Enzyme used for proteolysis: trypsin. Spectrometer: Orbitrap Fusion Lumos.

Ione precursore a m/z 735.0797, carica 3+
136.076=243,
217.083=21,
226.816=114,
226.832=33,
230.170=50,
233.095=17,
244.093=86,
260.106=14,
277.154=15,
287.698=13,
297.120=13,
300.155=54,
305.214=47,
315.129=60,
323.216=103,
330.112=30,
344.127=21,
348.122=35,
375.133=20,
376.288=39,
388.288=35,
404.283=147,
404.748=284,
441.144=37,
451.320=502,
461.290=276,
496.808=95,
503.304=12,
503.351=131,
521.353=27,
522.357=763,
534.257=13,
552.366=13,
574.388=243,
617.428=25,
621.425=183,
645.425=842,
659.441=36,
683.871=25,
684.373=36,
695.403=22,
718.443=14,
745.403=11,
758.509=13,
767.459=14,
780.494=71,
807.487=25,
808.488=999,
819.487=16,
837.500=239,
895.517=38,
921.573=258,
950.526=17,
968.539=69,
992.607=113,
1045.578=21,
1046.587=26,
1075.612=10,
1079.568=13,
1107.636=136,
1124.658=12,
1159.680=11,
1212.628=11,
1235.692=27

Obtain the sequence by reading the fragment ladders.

The precursor m/z of 735.0797 at charge 3+ translates to a neutral mass of 2202.217 Da.

y fragments, read from the C-terminus, starting with one water and one proton (19.018):
y1 451.320: +432.302 = K(+304.21)
y2 522.357: +71.037 = A
y3 621.425: +99.068 = V
y5 837.500: +216.075 = a gap, perhaps C + L/I, or D + T, or E + S
y6 968.539: +131.039 = M
Gap from the last y ion to MH+: 1234.69 = a gap, not read here

b ions, from the N-terminus, starting at a proton (1.007):
b1 404.283: +403.276 = V with the terminal +304.21
b2 503.351: +99.068 = V
b3 574.388: +71.037 = A
b4 645.425: +71.037 = A
b5 808.488: +163.063 = Y
b6 921.573: +113.085 = L/I
b7 992.607: +71.034 = A
b8 1107.636: +115.029 = D
b9 1235.692: +128.056 = Q

From these steps alone: (tmtpro)-VVAAYLADQM{216.075}VAK(tmtpro). Read L as L or I.

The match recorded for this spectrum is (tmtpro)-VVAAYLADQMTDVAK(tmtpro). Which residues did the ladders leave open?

216.075 = TD (calculated 216.075)
Calculated mass 2202.222 Da; observed 2202.217 Da.

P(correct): 0.99
Annotated peaks:
451.320: y1
522.357: y2
621.425: y3
837.500: y5
968.539: y6
404.283: b1
503.351: b2
574.388: b3
645.425: b4
808.488: b5
921.573: b6
992.607: b7
1107.636: b8
1235.692: b9
718.443: y4-H2O
819.487: y5-H2O
950.526: y6-H2O
1079.568: y7-NH3
376.288: a1
617.428: a4
780.494: a5
217.083: internal TD
233.095: internal MT
244.093: internal DQ
260.106: internal QM
277.154: internal YL
300.155: internal LAD
315.129: internal ADQ
330.112: internal MTD-H2O
348.122: internal MTD
375.133: internal DQM
136.076: immonium Y
305.214: whole tag